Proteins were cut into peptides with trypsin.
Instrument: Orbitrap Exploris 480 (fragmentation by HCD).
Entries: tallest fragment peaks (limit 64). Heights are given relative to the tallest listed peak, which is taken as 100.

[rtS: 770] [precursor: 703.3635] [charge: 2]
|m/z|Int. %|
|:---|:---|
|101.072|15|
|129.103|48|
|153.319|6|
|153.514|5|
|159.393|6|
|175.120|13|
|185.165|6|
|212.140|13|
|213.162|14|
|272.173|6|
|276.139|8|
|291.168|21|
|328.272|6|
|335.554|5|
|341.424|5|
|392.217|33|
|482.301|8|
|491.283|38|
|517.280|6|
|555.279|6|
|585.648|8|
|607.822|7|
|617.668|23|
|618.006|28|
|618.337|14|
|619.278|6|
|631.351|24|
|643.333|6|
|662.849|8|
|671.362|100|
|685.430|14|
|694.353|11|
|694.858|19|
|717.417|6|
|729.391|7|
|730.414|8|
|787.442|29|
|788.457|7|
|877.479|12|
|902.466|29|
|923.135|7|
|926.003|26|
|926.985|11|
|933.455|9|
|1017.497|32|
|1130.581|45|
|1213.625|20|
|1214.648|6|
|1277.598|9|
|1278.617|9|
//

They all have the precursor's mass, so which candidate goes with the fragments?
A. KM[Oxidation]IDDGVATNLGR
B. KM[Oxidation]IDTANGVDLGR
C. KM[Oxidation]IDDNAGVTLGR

KM[Oxidation]IDDGVATNLGR (A).

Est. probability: 99%
Ions assigned:
y1	175.12
y6	631.35
y7	730.41
y8	787.44
y9	902.47
y10	1017.50
y11	1130.58
y12	1277.60
b2	276.14
b5	619.28
y12-CH4SO	1213.63
b2-CH4SO	212.14
b5-CH4SO	555.28
parent-CH4SO++	671.36
parent-H2O++	694.35
parent-NH3++	694.86